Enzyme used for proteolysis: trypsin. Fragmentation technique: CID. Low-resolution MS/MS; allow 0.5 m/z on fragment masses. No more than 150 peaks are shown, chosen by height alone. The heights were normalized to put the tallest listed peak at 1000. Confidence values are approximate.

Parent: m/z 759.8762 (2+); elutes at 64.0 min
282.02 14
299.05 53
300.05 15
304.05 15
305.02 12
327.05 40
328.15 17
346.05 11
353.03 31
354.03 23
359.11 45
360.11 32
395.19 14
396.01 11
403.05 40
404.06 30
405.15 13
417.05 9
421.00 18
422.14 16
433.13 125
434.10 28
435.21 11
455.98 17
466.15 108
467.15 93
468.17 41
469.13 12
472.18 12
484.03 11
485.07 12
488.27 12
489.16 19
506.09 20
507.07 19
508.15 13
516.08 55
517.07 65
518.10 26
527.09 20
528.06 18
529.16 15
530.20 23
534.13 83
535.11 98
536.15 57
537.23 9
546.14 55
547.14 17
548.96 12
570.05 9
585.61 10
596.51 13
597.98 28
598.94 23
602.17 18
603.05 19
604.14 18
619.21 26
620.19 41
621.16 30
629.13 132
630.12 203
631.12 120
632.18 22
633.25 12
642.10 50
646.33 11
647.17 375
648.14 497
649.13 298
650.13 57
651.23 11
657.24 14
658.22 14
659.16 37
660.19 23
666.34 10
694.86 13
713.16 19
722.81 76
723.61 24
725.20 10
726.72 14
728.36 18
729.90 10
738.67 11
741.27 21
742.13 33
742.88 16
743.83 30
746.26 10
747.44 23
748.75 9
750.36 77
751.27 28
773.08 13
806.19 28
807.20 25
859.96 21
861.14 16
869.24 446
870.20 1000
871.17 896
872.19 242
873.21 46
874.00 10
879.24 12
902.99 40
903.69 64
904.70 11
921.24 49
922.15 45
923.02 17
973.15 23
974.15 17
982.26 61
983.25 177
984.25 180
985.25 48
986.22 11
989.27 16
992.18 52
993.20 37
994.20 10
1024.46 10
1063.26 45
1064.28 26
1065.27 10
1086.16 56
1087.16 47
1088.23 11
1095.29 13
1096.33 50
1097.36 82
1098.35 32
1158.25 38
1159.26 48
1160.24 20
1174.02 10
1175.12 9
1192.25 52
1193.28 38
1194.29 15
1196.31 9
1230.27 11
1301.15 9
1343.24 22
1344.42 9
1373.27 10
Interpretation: YYEAADFILSQAK
Assignment confidence: probable, 90%
Could also be: none
Calculated mass: 1517.7402 Da; Backbone bonds with an ion: 3 of 12; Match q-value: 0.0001
Peak annotations: 299.05 is a2 | 327.05 is b2 | 433.13 is y4 | 434.10 is y4 13C | 527.09 is b4